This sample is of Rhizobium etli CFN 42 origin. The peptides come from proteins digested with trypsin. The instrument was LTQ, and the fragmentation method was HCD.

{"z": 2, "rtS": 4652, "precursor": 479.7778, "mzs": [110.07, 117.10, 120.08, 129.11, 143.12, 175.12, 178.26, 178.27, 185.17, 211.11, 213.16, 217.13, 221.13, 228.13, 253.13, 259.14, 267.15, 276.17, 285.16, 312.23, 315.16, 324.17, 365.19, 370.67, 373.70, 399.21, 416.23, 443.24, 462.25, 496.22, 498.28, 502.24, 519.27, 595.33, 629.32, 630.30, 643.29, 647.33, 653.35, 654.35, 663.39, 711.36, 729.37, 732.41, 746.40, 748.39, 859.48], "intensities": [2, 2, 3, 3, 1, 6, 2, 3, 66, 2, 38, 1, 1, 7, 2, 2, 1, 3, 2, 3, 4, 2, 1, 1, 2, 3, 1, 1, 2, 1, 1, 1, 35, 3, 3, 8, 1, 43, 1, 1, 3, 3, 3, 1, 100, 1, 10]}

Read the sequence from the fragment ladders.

Since the precursor at m/z 479.7778 has charge 2+, its neutral mass is 957.541 Da.

y ions in order from the C-terminus, measured from water plus a proton (19.018):
y1 175.12: +156.10 = R
y2 276.17: +101.05 = T
y3 462.25: +186.08 = W
y4 519.27: +57.02 = G
y5 647.33: +128.06 = Q
y6 746.40: +99.07 = V
y7 859.48: +113.08 = L/I
Subtracting the last y ion from MH+: 99.07 = V

Stepping through the b ions from the N-terminus, beginning from a proton (1.007):
b2 213.16: +212.15 = a gap that could be L/I + V
b3 312.23: +99.07 = V

The sequence assigned to this spectrum is VIVQGWTR, and its computed mass is 957.540 Da. Note that the steps do not separate L from I.

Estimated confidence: 0.99
Peak assignments: y(6) (746.40); a(2) (185.17); y(5) (647.33); b(2) (213.16); y(4) (519.27); y(7) (859.48); y(5)-NH3 (630.30); int(VQ) (228.13); y(1) (175.12); y(5)-H2O 2+ (315.16); y(5)-H2O (629.32); y(6)-NH3 (729.37); b(3) (312.23); y(2) (276.17); y(3) (462.25); y(6) 2+ (373.70); y(2)-NH3 (259.14); y(5) 2+ (324.17); int(VQG) (285.16); y(6)-NH3 2+ (365.19); y(4)-NH3 (502.24)